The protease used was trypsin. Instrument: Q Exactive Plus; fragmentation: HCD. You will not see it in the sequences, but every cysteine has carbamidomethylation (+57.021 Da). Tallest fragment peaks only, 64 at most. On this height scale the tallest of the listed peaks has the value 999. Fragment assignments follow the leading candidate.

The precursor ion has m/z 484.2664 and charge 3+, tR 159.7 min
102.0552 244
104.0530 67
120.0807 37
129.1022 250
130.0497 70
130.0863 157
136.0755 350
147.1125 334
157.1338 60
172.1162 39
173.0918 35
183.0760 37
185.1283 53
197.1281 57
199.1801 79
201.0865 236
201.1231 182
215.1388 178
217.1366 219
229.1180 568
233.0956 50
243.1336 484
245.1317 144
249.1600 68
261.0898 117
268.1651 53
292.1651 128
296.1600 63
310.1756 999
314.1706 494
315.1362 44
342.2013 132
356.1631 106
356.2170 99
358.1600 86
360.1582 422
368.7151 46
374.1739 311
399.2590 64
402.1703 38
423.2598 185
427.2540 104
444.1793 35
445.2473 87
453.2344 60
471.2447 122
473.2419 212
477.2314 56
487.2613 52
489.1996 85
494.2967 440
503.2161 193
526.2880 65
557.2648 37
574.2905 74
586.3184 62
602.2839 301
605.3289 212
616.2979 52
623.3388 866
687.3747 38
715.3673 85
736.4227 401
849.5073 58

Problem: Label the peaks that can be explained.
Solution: 147.1125 y1, 310.1756 y2, 423.2598 y3, 494.2967 y4, 623.3388 y5, 736.4227 y6, 368.7151 y6^2+, 849.5073 y7, 229.1180 b2, 360.1582 b3, 473.2419 b4, 602.2839 b5, 715.3673 b6, 129.1022 y1-H2O, 130.0863 y1-NH3, 292.1651 y2-H2O, 605.3289 y5-H2O, 201.1231 a2, 445.2473 a4, 574.2905 a5, 687.3747 a6, 157.1338 internal-AI-CO, 173.0918 internal-EA-CO, 183.0760 internal-EA-H2O, 185.1283 internal-AI, 201.0865 internal-EA, 215.1388 internal-LE-CO, 217.1366 internal-ML-CO, 233.0956 internal-EM-CO, 243.1336 internal-LE, 245.1317 internal-ML, 261.0898 internal-EM, 296.1600 internal-IEA-H2O, 314.1706 internal-IEA, 356.1631 internal-EML-H2O, 356.2170 internal-LEI, 374.1739 internal-EML, 427.2540 internal-IIEA, 477.2314 internal-EAIY, 487.2613 internal-MLEI, 503.2161 internal-EMLE, 102.0552 imm(E), 104.0530 imm(M), 136.0755 imm(Y)

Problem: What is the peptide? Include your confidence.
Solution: VEMLEIIEAIYK [high, 99%]

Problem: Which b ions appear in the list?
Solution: b2, b3, b4, b5 and b6.

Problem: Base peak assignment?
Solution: m/z 310.1756 = y2; the last 2 residues (YK), charge 1+.